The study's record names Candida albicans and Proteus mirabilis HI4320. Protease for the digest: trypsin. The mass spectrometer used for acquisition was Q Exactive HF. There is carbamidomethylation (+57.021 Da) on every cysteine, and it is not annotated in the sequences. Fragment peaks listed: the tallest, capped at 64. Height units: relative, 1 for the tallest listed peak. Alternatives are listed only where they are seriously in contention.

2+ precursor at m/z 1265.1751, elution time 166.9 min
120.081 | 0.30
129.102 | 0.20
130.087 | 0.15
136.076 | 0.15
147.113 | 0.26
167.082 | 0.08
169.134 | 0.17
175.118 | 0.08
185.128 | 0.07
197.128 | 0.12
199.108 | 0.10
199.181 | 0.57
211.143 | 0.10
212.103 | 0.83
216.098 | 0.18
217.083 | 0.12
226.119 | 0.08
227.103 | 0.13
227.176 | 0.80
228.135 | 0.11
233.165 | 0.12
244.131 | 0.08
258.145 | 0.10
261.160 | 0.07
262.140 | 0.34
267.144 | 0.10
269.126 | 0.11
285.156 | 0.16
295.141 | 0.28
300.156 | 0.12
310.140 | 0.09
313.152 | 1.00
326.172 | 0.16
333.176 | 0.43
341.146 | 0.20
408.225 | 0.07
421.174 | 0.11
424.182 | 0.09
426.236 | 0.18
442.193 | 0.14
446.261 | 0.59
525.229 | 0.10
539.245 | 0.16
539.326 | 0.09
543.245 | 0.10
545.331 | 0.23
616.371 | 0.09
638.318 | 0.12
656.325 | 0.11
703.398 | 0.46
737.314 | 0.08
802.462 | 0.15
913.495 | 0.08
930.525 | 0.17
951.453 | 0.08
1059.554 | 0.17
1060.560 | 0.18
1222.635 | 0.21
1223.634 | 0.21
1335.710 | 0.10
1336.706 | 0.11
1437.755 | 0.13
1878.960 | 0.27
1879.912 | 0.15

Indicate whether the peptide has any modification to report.
No modifications to list.

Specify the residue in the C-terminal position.
Lysine, i.e. K.

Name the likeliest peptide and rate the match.
LLLPNTPENTTLYEQVSAVLADK
Probability: 0.99

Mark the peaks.
129.102 = y1-18, 130.087 = y1-17, 136.076 = Y immonium, 147.113 = y1, 199.181 = a2, 227.176 = b2, 244.131 = y2-18, 258.145 = VSA internal, 262.140 = y2, 295.141 = PNT-18 internal, 300.156 = LAD internal, 313.152 = PNT internal, 333.176 = y3, 341.146 = PEN internal, 421.174 = YEQ internal, 426.236 = LPNT internal, 442.193 = NTPE internal, 446.261 = y4, 539.245 = PNTPE internal, 543.245 = PENTT internal, 545.331 = y5, 616.371 = y6, 656.325 = PENTTL internal, 703.398 = y7, 802.462 = y8, 913.495 = y9-17, 930.525 = y9, 1222.635 = y11, 1223.634 = y11 iso1, 1335.710 = y12, 1336.706 = y12 iso1

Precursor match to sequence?
Error in ppm: -0.7 (calculated m/z 1265.1760).